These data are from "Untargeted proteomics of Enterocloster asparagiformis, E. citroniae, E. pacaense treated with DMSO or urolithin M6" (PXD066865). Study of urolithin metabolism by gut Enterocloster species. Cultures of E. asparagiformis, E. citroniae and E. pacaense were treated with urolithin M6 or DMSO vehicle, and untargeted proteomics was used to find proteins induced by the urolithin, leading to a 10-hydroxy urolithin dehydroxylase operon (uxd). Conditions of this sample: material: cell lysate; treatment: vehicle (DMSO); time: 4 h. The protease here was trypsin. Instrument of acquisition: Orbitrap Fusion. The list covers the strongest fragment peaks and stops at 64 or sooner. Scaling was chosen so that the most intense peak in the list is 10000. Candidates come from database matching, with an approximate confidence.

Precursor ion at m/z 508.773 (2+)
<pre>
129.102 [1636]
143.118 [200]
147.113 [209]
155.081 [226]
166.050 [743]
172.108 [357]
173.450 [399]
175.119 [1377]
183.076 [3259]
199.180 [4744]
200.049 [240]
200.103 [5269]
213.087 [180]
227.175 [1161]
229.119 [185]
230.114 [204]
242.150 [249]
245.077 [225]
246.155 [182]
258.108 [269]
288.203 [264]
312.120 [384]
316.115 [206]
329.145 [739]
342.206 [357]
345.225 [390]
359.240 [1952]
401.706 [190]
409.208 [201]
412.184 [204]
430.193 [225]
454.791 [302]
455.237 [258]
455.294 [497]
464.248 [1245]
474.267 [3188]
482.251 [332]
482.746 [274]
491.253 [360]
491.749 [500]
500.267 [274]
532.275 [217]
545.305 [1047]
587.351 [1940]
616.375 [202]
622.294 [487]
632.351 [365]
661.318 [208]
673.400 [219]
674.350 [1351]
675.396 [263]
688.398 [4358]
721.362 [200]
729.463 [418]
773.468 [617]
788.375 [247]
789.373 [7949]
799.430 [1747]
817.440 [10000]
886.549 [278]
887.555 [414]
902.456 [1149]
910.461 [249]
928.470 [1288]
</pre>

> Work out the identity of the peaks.
172.108  a2
175.119  y1
183.076  b2-NH3
200.103  b2
229.119  internal-ID
230.114  internal-QE-CO
258.108  internal-QE
288.203  y2
312.120  b3-NH3
329.145  b3
359.240  y3
412.184  b4-H2O
430.193  b4
464.248  y8-H2O^2
474.267  y4
587.351  y5
688.398  y6
799.430  y7-H2O
817.440  y7
928.470  y8-NH3

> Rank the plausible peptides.
AQETIDAIR
ID confidence: 99%
Likely also present: IIDEAEVAR, 2+, precursor 508.27. Ions: b2 227.175, y2 246.155, y3 345.225, y5 545.305, y6 674.350, y7 789.373, y8 902.456